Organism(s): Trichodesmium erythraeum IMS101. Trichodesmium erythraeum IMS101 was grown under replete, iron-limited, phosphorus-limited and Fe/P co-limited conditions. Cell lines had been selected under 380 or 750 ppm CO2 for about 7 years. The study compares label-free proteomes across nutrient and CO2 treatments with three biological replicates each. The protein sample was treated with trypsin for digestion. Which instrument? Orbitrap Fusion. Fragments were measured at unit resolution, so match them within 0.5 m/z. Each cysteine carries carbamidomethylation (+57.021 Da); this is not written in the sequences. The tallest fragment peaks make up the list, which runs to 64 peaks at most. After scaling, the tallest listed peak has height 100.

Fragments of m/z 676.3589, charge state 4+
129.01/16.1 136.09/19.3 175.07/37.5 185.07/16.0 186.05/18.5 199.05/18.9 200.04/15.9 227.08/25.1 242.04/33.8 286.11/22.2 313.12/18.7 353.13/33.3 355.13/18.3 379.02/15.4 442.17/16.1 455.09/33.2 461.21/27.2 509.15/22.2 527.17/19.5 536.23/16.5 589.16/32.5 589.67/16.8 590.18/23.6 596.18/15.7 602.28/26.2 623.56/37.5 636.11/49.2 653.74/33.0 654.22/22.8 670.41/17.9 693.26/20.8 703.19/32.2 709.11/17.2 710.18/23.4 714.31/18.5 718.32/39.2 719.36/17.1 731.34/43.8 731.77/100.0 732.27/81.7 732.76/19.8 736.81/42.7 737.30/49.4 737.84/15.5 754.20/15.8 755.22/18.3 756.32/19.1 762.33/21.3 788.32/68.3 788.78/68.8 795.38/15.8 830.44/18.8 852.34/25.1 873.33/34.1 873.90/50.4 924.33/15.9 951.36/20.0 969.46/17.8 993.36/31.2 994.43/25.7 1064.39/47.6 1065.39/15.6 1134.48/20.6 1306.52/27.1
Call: IQATLSNQTGILGVELACDKEGTKR
Match probability: 99%
Chemical formula: C113H196N34O40S | Calculated monoisotopic mass: 2701.4069 Da | Error: -0.1 ppm | Matched intensity: 40% | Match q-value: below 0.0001 | Source protein: Cyanophycin synthetase (Tery_1965, Q113V7) | Location: 201-225 | Neutral mass: 2701.406 Da | Order not shown by the fragments: I1-Q2, T4-L5, S6-Q8, G10-I11, C18-D19, G22-K24
Peak labels: 175.07 is y1 | 461.21 is y4 | 590.18 is y5 | 718.32 is y6 | 993.36 is y8 | 1064.39 is y9 | 589.16 is y10++ | 1306.52 is y11 | 653.74 is y11++ | 703.19 is y12++ | 731.77 is y13++ | 788.78 is y14++ | 873.90 is y16++ | 924.33 is y17++ | 242.04 is b2 | 313.12 is b3 | 527.17 is b5 | 286.11 is y2-NH3 | 509.15 is b5-H2O | 596.18 is b6-H2O | 719.36 is y6 isotope | 1065.39 is y9 isotope